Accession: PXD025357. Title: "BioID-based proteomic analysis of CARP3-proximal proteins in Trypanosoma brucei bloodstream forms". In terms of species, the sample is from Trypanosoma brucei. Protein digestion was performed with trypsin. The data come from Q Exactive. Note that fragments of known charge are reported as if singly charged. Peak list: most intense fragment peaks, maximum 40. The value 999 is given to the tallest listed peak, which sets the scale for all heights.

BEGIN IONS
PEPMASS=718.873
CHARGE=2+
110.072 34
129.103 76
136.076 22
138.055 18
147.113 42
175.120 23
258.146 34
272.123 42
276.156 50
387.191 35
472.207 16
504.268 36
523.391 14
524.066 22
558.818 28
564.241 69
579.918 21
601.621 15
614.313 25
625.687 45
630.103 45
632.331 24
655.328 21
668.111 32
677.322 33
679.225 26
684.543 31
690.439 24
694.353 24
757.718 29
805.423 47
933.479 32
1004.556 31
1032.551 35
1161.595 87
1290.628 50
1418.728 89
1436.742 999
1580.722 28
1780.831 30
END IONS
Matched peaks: y1-H2O = 129.10 | imm. Y = 136.08 | y1 = 147.11 | y2-H2O = 258.15 | y2 = 276.16 | y3-H2O = 387.19 | y4 = 504.27 | b4 = 564.24 | y5-H2O = 614.31 | y5 = 632.33 | b5 = 677.32 | b6 = 805.42 | b7 = 933.48 | a8 = 1004.56 | b8 = 1032.55 | b9 = 1161.60 | b10 = 1290.63 | precursor = 1436.74
Call: YREDLKQVEEK, 0.99
Modified residues: none; Monoisotopic mass: 1435.7307 Da; Intensity explained: 73%; Protein match: STI1 domain-containing protein (Tb06.4F7.320, Q585Z8); Location: 242-252; Protein's organism: Trypanosoma brucei; Residues the ladder does not order: Y1-D4